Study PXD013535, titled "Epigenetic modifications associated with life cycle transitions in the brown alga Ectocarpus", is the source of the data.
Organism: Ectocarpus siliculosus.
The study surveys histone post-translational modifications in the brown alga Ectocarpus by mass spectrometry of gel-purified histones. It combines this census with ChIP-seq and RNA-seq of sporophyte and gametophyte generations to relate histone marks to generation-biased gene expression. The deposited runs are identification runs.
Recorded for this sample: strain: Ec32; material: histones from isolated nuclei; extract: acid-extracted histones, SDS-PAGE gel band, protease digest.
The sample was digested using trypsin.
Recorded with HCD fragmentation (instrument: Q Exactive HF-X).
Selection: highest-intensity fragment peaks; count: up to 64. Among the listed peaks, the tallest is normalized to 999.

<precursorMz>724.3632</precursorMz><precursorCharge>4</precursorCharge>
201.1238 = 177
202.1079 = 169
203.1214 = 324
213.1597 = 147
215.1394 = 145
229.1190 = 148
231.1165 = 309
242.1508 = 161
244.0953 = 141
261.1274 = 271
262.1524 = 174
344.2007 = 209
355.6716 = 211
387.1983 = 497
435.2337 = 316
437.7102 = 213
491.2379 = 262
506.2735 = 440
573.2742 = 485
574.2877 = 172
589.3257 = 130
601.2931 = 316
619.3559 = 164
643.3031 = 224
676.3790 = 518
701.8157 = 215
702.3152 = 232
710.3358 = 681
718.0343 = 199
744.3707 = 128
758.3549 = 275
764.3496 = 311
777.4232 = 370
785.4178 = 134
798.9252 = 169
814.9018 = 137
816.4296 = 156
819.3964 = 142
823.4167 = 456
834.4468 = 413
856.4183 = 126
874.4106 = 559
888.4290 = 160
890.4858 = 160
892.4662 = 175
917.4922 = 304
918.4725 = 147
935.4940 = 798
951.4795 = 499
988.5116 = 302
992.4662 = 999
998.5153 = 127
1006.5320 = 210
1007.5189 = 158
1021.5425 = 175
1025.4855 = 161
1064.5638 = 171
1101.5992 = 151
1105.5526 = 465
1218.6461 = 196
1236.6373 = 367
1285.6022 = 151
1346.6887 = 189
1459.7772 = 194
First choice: VMLM[Oxidation]PEDKPETDLIM[Oxidation]IATGTGIAPYR
Assignment confidence: 0.99
Modifications: oxidation on M4 and oxidation on M15 | Theoretical neutral mass: 2893.4275 Da | Precursor mass error: -1.3 ppm | Matched intensity: 37% | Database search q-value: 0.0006 | Protein: ferredoxin--NADP(+) reductase (Esi_0112_0005, D8LCX8) | Taxon: Ectocarpus siliculosus | Order not fixed by the main ion series: V1-M2, P5-D12, M15-I16, P24-R26
Assigned peaks: {"435.2337": "y3", "506.2735": "y4", "619.3559": "y5", "676.3790": "y6", "777.4232": "y7", "834.4468": "y8", "935.4940": "y9", "1006.5320": "y10", "231.1165": "b2", "344.2007": "b3", "491.2379": "b4", "701.8157": "b12^2", "758.3549": "b13^2", "814.9018": "b14^2", "816.4296": "y8-H2O", "917.4922": "y9-H2O", "918.4725": "y9-NH3", "988.5116": "y10-H2O", "1101.5992": "y11-H2O", "203.1214": "a2", "242.1508": "internal GIA", "702.3152": "b12^2 13C"}